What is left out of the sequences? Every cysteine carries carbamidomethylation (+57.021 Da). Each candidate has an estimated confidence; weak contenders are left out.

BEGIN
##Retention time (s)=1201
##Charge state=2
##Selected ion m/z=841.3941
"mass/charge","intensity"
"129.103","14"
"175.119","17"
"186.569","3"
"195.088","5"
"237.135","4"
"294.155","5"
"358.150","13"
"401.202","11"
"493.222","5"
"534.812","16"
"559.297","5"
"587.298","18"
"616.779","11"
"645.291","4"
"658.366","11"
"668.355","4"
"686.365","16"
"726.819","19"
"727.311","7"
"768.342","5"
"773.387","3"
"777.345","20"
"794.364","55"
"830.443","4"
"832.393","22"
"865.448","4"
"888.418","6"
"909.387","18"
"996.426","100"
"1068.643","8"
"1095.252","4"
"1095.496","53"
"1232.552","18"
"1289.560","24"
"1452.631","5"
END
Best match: KTYGHVSDGMICSAR [very high, 99%]
Modifications: only the fixed ones; Chemical formula: C69H112N22O23S2; Mass error: +1.4 ppm; Share of listed intensity explained: 87%; Cleavages seen: 10 of 14; Precursor neutral mass: 1680.774 Da
Annotation: [(175.119, "y(1)"), (195.088, "GH internal"), (237.135, "HV internal"), (294.155, "GHV internal"), (358.150, "YGH internal"), (493.222, "y(4)"), (559.297, "a(5)"), (587.298, "b(5)"), (616.779, "y(11)++"), (645.291, "y(12)++"), (658.366, "a(6)"), (668.355, "b(6)-H2O"), (686.365, "b(6)"), (726.819, "y(13)++"), (768.342, "y(14)-H2O++"), (773.387, "b(7)"), (777.345, "y(14)++"), (794.364, "y(7)"), (832.393, "precursor-H2O++"), (888.418, "b(8)"), (909.387, "y(8)"), (996.426, "y(9)"), (1095.496, "y(10)"), (1232.552, "y(11)"), (1289.560, "y(12)"), (1452.631, "y(13)")]

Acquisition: The sample derives from Frankia alni ACN14a. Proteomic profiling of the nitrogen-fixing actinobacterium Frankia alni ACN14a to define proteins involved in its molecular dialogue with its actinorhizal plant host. Recorded for this sample: strain: ACN14a. The peptides come from proteins digested with trypsin. Tandem mass spectra were obtained on Q Exactive.